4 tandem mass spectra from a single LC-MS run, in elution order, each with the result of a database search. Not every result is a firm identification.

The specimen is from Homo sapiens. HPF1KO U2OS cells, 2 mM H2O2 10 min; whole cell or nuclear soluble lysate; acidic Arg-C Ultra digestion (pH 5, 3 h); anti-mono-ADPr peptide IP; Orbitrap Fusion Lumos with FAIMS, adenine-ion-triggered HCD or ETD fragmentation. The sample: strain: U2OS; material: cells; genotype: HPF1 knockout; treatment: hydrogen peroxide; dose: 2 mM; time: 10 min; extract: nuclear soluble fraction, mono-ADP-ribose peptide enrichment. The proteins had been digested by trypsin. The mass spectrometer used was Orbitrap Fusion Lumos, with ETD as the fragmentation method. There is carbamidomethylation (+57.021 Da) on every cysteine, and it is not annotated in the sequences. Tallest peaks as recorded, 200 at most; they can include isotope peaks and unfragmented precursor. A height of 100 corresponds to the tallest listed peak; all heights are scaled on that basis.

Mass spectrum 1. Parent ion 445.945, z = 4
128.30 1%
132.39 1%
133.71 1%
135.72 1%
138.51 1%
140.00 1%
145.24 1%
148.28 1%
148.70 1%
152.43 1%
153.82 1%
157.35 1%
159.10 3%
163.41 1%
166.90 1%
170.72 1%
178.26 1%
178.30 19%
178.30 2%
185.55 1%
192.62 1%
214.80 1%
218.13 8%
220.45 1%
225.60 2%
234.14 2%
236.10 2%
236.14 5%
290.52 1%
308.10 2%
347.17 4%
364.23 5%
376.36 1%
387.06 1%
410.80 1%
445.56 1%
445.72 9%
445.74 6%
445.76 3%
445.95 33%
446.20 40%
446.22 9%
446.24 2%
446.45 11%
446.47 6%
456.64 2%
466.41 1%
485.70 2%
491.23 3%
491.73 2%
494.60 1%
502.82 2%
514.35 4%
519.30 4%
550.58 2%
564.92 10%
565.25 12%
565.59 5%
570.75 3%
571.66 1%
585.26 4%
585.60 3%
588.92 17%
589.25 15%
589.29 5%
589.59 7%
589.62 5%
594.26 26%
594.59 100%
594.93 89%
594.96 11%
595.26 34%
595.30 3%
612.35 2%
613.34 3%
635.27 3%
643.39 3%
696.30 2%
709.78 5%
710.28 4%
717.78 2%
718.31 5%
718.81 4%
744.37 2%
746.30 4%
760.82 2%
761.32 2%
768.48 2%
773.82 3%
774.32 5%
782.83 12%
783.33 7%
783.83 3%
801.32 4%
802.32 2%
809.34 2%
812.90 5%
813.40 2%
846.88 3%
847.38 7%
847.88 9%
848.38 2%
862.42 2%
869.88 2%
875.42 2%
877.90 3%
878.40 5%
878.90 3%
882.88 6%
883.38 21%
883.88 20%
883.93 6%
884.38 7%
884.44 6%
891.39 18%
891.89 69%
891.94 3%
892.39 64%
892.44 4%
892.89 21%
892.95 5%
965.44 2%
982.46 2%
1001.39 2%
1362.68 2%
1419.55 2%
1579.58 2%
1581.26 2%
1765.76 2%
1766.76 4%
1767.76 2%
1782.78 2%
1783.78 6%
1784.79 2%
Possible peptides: no peptide assigned

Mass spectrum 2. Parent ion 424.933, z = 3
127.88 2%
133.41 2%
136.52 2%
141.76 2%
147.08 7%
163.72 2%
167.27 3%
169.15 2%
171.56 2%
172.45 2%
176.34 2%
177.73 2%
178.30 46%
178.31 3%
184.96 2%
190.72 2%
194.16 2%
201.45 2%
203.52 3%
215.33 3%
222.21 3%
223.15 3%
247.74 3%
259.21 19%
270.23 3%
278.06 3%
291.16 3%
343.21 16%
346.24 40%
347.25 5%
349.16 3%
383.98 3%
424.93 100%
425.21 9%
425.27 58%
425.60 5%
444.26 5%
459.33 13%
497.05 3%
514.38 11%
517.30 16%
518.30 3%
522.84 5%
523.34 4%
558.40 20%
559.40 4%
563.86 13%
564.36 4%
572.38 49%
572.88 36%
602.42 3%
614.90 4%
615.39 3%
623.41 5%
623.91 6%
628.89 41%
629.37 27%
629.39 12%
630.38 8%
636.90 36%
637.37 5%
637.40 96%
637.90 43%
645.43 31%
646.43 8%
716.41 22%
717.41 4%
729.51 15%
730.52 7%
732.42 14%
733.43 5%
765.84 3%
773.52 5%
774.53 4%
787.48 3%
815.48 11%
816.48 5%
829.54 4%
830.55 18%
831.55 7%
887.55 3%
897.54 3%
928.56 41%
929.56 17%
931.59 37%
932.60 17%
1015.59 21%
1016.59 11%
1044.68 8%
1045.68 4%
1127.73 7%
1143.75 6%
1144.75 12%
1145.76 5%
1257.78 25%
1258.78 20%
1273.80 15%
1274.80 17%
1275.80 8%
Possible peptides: no reliable match

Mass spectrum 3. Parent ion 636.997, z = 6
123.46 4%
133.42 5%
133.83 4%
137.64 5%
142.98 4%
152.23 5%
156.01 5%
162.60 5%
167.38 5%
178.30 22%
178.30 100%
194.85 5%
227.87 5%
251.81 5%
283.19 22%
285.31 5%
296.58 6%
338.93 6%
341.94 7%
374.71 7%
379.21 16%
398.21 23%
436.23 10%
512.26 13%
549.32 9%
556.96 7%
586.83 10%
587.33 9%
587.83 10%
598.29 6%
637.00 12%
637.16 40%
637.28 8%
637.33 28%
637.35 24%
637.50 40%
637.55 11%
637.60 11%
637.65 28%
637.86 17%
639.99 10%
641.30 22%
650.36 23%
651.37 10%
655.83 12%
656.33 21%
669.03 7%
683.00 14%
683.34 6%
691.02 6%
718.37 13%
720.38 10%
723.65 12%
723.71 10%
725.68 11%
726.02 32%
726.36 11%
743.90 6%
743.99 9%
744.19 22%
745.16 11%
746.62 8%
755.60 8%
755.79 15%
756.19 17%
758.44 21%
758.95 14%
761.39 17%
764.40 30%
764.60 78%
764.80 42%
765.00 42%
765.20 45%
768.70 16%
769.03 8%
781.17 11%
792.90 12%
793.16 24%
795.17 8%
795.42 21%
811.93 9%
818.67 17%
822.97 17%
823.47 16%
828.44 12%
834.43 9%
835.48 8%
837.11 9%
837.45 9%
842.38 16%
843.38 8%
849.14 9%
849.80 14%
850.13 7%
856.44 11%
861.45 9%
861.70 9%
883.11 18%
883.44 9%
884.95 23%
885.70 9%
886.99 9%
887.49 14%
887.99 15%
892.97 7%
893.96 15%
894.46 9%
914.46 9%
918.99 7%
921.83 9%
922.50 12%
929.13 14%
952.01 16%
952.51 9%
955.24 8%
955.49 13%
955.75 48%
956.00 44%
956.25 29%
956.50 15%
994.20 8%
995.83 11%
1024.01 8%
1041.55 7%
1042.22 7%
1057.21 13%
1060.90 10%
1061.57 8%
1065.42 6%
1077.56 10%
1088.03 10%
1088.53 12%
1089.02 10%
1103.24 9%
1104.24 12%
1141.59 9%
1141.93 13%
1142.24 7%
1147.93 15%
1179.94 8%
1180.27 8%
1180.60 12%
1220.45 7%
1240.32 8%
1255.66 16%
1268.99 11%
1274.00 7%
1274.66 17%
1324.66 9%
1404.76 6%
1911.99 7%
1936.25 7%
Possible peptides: no reliable match

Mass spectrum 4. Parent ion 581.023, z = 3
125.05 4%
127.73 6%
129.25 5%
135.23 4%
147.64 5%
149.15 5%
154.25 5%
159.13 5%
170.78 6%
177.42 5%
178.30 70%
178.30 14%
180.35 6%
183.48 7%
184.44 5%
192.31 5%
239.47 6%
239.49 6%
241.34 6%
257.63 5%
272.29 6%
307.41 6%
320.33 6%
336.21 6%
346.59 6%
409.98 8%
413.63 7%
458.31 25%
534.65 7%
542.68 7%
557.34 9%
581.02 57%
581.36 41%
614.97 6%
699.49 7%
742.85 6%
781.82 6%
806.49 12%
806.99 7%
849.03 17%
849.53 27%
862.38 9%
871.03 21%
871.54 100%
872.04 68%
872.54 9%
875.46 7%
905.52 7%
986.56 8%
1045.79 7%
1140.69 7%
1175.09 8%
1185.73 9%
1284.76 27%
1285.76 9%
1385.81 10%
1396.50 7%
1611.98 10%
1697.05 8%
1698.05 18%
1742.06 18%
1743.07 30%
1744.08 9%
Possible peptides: unknown